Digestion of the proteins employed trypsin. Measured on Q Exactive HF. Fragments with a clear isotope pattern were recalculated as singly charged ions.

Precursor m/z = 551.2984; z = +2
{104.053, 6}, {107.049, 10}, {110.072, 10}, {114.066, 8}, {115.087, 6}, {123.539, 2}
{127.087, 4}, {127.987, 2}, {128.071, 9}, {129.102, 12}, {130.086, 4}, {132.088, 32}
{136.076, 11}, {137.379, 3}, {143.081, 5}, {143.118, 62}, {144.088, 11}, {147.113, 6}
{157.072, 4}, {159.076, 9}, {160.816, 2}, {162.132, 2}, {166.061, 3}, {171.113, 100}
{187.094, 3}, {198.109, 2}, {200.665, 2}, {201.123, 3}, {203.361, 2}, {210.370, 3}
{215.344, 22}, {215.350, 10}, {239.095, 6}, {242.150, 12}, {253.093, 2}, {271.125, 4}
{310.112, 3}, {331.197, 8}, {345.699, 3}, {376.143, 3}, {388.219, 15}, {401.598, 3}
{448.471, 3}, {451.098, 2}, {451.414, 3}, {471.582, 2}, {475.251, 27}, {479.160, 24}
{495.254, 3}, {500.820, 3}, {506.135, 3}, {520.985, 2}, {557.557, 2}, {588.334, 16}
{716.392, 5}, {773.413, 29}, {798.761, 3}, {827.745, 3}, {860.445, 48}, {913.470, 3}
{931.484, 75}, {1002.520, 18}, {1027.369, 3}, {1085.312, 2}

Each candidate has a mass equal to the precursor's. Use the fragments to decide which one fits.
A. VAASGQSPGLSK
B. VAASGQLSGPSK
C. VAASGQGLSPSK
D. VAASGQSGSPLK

B
Number of matched b and y ions: 9 for A, 12 for B, 10 for C and 9 for D.

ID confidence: 99%
Interpreted peaks: 115.087 internal-AA-CO, 129.102 y1-H2O, 130.086 y1-NH3, 143.081 internal-AA, 143.118 a2, 147.113 y1, 159.076 internal-AS, 171.113 b2, 201.123 internal-LS, 242.150 b3, 331.197 y3, 388.219 y4, 475.251 y5, 588.334 y6, 716.392 y7, 773.413 y8, 860.445 y9, 913.470 y10-H2O, 931.484 y10, 1002.520 y11